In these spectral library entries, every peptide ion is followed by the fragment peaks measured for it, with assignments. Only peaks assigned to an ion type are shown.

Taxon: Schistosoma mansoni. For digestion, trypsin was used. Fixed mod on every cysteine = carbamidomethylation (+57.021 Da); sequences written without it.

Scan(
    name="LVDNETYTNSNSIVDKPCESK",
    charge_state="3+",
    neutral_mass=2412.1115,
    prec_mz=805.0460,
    m_z=np.array([185.165, 201.122, 213.160, 230.077, 234.145, 328.187, 359.120, 363.188, 460.168, 620.270, 748.367, 863.386, 962.460, 1162.567, 1363.648]),
    relInt=np.array([99, 5, 19, 8, 12, 12, 10, 6, 6, 100, 47, 16, 49, 15, 11]),
    ion=["a2", "internal SI", "b2", "internal DN", "y2", "b3", "internal DNE", "y3", "internal DNET", "y5", "y6", "y7", "y8", "y10", "y12"]
)
ID confidence: almost certain, 99%

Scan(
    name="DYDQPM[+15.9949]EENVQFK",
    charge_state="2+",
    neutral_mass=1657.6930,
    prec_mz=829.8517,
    m_z=np.array([120.081, 129.102, 130.086, 136.076, 147.113, 228.134, 244.093, 251.102, 279.097, 294.180, 374.137, 394.124, 404.231, 405.217, 422.238, 503.183, 521.312, 617.224, 635.354, 716.296, 764.395, 893.435, 1073.528, 1137.525]),
    relInt=np.array([15, 43, 13, 29, 21, 7, 9, 100, 33, 20, 6, 21, 9, 13, 9, 4, 6, 6, 8, 8, 4, 18, 32, 28]),
    ion=["immonium F", "y1-H2O", "y1-NH3", "immonium Y", "y1", "internal VQ", "internal DQ", "a2", "b2", "y2", "internal PM[+15.9949]E", "b3", "y3-H2O", "y3-NH3", "y3", "internal PM[+15.9949]EE", "y4", "internal PM[+15.9949]EEN", "y5", "internal PM[+15.9949]EENV", "y6", "y7", "y9-CH4SO", "y9"]
)
ID confidence: almost certain, 99%

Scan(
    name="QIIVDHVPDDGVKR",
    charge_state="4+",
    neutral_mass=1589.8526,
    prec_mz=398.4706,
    m_z=np.array([110.069, 169.134, 175.119, 185.092, 197.128, 209.139, 213.087, 214.155, 224.139, 225.097, 237.135, 253.093, 286.188, 303.214, 328.114, 337.223, 352.161, 402.282, 436.293, 451.230, 459.304, 465.247, 551.318, 574.330, 688.379, 689.357, 768.399, 786.410, 885.480]),
    relInt=np.array([45, 2, 27, 5, 34, 11, 8, 7, 13, 6, 12, 27, 4, 25, 6, 7, 41, 5, 5, 10, 36, 7, 37, 36, 10, 43, 5, 100, 8]),
    ion=["immonium H", "internal VP-CO", "y1", "internal PD-CO", "internal VP", "internal HV-CO", "internal PD", "a2", "b2-H2O", "internal DH-CO", "internal HV", "internal DH", "y2-NH3", "y2", "internal PDD", "b3-H2O", "internal VDH", "y3", "b4-H2O", "internal VDHV", "y4", "internal IVDH", "b5-H2O", "y5", "b6-H2O", "y6", "y7-H2O", "y7", "y8"]
)
ID confidence: almost certain, 99%

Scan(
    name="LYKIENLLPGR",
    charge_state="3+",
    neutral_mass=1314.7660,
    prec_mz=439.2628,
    m_z=np.array([102.056, 136.076, 155.082, 158.093, 175.119, 232.140, 277.154, 292.165, 311.183, 312.167, 329.193, 357.178, 405.251, 442.278, 470.262, 518.337, 555.365, 647.374, 669.402, 744.394, 761.419, 798.447, 857.479, 874.503, 911.533]),
    relInt=np.array([1, 18, 2, 6, 32, 4, 2, 2, 2, 12, 100, 6, 4, 17, 2, 4, 2, 3, 4, 6, 21, 9, 3, 11, 7]),
    ion=["immonium E", "immonium Y", "internal PG", "y1-NH3", "y1", "y2", "b2", "internal YK", "y3-H2O", "y3-NH3", "y3", "internal IEN", "b3", "y4", "internal IENL", "b4", "y5", "b5", "y6", "b6-NH3", "b6", "y7", "b7-NH3", "b7", "y8"]
)
ID confidence: almost certain, 99%